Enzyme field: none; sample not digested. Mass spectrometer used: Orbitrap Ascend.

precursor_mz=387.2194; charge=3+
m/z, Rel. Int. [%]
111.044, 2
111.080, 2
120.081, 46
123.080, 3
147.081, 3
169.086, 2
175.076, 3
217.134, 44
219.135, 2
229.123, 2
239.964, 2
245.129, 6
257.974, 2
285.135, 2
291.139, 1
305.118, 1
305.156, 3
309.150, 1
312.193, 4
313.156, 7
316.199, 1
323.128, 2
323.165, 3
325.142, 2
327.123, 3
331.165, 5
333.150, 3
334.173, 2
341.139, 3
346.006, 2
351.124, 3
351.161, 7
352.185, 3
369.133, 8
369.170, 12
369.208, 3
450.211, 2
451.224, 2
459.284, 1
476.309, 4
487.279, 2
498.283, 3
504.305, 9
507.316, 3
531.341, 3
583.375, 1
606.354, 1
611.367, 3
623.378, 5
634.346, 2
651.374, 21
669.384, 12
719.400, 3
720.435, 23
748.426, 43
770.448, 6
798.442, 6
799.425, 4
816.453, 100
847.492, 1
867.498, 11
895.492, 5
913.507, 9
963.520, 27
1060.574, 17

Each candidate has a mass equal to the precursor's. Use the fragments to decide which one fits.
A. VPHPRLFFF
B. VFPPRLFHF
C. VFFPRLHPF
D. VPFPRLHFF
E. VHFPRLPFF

D: VPFPRLHFF.

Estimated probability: 99%
Explained peaks:
* 120.08 = imm. F
* 313.16 = y2
* 316.20 = a3
* 450.21 = y3
* 498.28 = internal-PFPR
* 504.31 = internal-PRLH
* 611.37 = internal-PFPRL
* 651.37 = internal-PRLHF
* 719.40 = y5
* 748.43 = internal-PFPRLH
* 799.43 = y6-NH3
* 816.45 = y6
* 847.49 = b7
* 963.52 = y7
* 1060.57 = y8